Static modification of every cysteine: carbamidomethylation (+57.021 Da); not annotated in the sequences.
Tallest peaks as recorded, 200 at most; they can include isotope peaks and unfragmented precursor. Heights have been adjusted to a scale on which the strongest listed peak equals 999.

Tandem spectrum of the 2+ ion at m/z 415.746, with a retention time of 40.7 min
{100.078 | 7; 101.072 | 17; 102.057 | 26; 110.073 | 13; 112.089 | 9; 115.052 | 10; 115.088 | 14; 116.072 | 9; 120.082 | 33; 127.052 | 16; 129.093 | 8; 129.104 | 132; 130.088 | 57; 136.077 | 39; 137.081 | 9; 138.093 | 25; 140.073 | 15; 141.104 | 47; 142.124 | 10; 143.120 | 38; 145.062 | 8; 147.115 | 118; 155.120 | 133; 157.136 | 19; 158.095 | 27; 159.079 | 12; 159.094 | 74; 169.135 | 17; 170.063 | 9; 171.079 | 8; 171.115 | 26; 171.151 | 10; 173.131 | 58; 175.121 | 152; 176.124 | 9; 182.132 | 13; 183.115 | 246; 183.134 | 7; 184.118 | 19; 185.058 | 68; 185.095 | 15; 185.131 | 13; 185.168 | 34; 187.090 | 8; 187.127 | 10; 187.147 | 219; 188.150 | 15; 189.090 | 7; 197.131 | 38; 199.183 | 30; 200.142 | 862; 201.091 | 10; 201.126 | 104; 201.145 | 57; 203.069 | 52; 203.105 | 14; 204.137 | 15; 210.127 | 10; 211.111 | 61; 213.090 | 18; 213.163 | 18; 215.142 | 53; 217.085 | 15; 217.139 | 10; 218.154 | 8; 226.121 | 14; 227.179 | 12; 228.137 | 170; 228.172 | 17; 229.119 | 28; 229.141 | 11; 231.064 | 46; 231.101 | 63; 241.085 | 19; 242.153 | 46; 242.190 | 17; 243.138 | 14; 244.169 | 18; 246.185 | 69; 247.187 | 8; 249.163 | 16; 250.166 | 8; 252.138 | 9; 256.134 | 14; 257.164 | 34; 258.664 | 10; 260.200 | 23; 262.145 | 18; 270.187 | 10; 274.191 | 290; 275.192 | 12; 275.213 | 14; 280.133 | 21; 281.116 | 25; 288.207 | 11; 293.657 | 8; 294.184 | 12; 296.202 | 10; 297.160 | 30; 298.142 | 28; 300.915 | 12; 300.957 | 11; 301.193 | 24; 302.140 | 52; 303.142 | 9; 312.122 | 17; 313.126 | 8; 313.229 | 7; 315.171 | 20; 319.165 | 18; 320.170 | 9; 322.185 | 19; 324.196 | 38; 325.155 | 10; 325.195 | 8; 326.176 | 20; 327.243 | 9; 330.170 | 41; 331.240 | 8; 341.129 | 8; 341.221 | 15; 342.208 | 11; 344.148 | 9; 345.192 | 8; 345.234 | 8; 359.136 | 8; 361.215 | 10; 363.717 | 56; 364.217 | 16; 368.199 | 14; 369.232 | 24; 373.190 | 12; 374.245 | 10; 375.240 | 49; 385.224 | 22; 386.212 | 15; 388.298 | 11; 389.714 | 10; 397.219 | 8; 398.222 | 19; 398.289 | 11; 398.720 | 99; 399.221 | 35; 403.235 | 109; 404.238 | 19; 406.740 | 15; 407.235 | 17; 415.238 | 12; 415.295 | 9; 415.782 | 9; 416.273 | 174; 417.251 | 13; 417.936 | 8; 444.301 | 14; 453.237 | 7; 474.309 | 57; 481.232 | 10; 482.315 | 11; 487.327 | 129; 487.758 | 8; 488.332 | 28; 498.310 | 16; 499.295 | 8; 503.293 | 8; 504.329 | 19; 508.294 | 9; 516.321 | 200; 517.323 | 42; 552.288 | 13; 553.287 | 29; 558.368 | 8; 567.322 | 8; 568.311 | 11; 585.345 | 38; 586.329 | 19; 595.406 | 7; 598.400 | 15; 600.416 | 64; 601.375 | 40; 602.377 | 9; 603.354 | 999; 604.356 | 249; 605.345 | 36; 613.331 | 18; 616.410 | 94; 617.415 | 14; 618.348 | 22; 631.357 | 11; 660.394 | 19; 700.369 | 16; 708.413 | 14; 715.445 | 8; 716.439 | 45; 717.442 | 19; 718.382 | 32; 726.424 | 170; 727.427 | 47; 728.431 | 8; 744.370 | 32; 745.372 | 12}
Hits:
#1 NLSLEVR	0.99
Chemical formula: C35H63N11O12 | Calculated monoisotopic mass: 829.4658 Da | Explained intensity: 51% | Backbone bonds with an ion: 6 of 6 | Observed mass: 829.477 Da | Order not fixed by the main ion series: none
Fragment annotation:
- 102.057: imm E
- 112.089: imm R-NH3
- 158.095: y1-NH3
- 173.131: internal-LS-CO
- 175.121: y1
- 176.124: y1 iso1
- 183.115: internal-LS-H2O
- 184.118: internal-LS-H2O iso1
- 200.142: a2
- 201.126: internal-LS
- 201.145: a2 iso1
- 210.127: b2-H2O
- 211.111: b2-NH3
- 215.142: internal-LE-CO
- 228.137: b2
- 229.119: internal-EV
- 229.141: b2 iso1
- 243.138: internal-LE
- 257.164: y2-NH3
- 258.664: y4 2+
- 274.191: y2
- 275.192: y2 iso1
- 297.160: b3-H2O
- 298.142: b3-NH3
- 315.171: b3
- 324.196: internal-LEV-H2O
- 330.170: internal-SLE
- 342.208: internal-LEV
- 385.224: y3-H2O
- 386.212: y3-NH3
- 403.235: y3
- 404.238: y3 iso1
- 406.740: p-H2O 2+
- 407.235: p-NH3 2+
- 498.310: y4-H2O
- 499.295: y4-NH3
- 516.321: y4
- 517.323: y4 iso1
- 585.345: y5-H2O
- 586.329: y5-NH3
- 603.354: y5
- 604.356: y5 iso1
- 716.439: y6
- 717.442: y6 iso1

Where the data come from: Conditions of this sample: material: bacterial cells; medium: meat simulation medium; time: exponential growth phase. Cleavage enzyme: trypsin. Run on Q Exactive HF-X, fragmented with HCD.